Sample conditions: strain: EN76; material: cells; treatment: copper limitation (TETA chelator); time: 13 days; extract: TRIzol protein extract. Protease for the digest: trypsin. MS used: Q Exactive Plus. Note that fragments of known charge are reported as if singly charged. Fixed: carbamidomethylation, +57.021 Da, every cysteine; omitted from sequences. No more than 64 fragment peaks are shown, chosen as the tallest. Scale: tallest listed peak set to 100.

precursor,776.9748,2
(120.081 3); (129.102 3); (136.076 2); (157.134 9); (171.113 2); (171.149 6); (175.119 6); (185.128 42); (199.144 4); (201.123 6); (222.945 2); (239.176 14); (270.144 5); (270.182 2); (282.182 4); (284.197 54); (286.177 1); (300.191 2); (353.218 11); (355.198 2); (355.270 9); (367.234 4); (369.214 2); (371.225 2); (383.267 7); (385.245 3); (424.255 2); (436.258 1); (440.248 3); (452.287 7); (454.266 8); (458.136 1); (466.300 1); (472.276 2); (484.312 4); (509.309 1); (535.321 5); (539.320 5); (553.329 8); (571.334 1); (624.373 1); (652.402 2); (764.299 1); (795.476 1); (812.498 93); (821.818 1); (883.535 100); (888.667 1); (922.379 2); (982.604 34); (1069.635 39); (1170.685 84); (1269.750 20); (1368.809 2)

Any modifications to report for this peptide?
No, nothing to report.

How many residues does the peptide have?
Peptide length = 15 residues.

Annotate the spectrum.
175.12 y(1) +R, 812.50 y(7), 883.54 y(8) +A, 982.60 y(9) +V, 1069.64 y(10) +S, 535.32 y(10)^2, 1170.69 y(11) +T, 1269.75 y(12) +V, 1368.81 y(13) +V, 185.13 b(2) +LA, 284.20 b(3) +V, 383.27 b(4) +V, 484.31 b(5) +T, 795.48 y(7)-NH3, 466.30 b(5)-H2O, 553.33 b(6)-H2O, 652.40 b(7)-H2O, 157.13 a(2), 355.27 a(4), 171.11 int AV, 171.15 int VV-CO, 199.14 int VV, 201.12 int VT, 270.18 int AVV, 282.18 int API, 300.19 int VVT, 355.20 int SVAP, 539.32 int PITNI

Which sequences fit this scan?
1. LAVVTSVAPITNIVR | firm